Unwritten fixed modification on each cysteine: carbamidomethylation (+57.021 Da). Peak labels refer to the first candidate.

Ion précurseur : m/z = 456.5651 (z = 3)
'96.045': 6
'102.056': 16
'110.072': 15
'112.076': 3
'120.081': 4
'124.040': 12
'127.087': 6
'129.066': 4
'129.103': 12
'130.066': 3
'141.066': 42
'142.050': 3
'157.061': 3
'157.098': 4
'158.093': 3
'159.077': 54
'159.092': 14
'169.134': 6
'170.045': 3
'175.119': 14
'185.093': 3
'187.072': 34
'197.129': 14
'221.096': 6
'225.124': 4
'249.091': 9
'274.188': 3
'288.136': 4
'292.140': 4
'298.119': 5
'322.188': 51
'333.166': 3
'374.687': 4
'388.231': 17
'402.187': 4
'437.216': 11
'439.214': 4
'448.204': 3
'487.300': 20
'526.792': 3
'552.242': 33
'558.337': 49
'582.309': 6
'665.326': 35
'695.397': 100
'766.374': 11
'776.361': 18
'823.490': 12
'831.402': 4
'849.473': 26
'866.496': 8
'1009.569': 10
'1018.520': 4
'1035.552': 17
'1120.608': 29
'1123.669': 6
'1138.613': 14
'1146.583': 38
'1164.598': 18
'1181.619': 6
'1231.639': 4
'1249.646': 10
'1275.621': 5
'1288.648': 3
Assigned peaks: 102.056 [immonium E] | 110.072 [immonium H] | 158.093 [y1-NH3+] | 159.077 [a2+] | 159.092 [immonium W] | 175.119 [y1+] | 187.072 [b2+] | 274.188 [y2+] | 388.231 [y3+] | 487.300 [y4+] | 526.792 [y8++] | 558.337 [y5+] | 582.309 [y9-H2O++] | 695.397 [y6+] | 849.473 [y7-NH3+] | 866.496 [y7+] | 1035.552 [y8-NH3+] | 1164.598 [y9-NH3+] | 1181.619 [y9+]
Putative peptide: GEEWK[+43.0058]HAVNVR (90%)
Modifications: carbamylation on K5
Formula: C59H90N20O18
Error: -0.5 ppm
Matched intensity: 47%
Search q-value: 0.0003
Protein: Formate acetyltransferase (pflB, A0A7H8UCN3)
Protein positions: 21-31
Species: Enterobacter cloacae
Precursor neutral mass: 1366.673 Da
Order taken from the database: G1-E2

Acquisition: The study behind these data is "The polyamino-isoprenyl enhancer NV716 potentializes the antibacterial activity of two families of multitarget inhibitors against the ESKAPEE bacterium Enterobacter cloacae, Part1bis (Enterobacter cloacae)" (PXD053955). This one is from Enterobacter cloacae. The sample: strain: ATCC 23355; material: cell lysate; extract: streptavidin enrichment of click-labelled proteins. Digest: trypsin. Spectrometer: Q Exactive Plus. Fragment peaks have been charge-reduced to 1+ wherever their charge could be determined.